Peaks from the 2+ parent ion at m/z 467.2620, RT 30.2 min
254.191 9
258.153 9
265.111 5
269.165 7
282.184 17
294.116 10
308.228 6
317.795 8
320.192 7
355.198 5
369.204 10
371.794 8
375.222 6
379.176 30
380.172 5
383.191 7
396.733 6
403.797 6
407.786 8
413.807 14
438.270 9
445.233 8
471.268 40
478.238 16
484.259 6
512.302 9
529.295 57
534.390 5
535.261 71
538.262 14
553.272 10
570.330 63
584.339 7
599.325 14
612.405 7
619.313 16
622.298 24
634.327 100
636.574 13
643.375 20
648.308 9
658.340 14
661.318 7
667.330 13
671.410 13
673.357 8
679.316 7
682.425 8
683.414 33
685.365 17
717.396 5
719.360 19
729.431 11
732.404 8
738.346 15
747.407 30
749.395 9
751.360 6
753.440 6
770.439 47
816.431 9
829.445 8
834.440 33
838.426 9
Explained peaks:
379.176 y3 +GM(+15.99)R
478.238 y4 +V
535.261 y5 +G
634.327 y6 +V
747.407 y7 +I
834.440 y8 +S
258.153 y2-CH4SO
570.330 y6-CH4SO
683.414 y7-CH4SO
770.439 y8-CH4SO
816.431 y8-H2O
438.270 b5-H2O
Plausible peptides:
1) VSIVGVGM(+15.99)R (confidence 99%)
Mods: oxidation on M8 | Calculated mass: 932.5113 Da | Precursor mass error: -2.0 ppm | Explained intensity: 43% | Bond coverage: 6 of 8 | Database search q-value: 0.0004 | Order not shown by the fragments: G7-R9

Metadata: Protein cleavage by trypsin. Mass spectrometer: timsTOF Pro.